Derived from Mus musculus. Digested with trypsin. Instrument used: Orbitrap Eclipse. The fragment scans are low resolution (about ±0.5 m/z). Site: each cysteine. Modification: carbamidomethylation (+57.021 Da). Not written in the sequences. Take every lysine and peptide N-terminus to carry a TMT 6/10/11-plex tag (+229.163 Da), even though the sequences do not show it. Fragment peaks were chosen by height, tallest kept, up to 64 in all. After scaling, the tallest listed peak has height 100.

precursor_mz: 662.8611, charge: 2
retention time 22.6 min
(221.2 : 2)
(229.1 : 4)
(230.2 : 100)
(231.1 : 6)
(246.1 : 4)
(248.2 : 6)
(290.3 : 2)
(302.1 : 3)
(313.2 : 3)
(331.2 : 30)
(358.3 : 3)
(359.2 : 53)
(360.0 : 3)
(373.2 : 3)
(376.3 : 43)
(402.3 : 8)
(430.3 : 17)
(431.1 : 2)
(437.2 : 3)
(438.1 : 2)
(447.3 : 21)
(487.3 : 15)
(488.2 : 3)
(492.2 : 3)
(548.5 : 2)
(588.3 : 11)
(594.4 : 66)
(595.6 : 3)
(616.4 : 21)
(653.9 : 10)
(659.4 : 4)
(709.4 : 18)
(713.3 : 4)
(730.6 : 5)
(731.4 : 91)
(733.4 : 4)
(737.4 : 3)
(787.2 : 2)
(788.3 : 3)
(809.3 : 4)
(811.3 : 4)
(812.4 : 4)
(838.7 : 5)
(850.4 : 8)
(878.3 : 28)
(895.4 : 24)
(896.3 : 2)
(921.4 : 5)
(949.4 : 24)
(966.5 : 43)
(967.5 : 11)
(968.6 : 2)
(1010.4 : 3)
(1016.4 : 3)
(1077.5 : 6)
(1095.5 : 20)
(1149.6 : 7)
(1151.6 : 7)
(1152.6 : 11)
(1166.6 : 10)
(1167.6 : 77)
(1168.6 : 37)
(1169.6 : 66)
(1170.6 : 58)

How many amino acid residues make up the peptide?
The peptide has 8 residues.

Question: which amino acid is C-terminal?
Lysine (K)

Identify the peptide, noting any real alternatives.
EAGEDFAK
How sure: firm

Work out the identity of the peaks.
b5 731.4
y3 594.4
b1 359.2
y7 966.5
y1 376.3
a1 331.2
b6 878.3
b7 949.4
y6 895.4
b4 616.4
y2 447.3
y4 709.4
b2 430.3
b3 487.3
y7 iso1 967.5
a4 588.3
p-H2O^2 653.9
a6 850.4
a2 402.3
b5-H2O 713.3
b1 iso1 360.0
y1-H2O 358.3
b3 iso1 488.2
b2 iso1 431.1
y6 iso1 896.3

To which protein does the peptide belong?
Mucin 17, cell surface associated (Muc17, E9PWP7), residues 4324 to 4331.

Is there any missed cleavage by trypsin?
None were missed.

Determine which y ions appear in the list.
y1, y2, y3, y4, y6 and y7.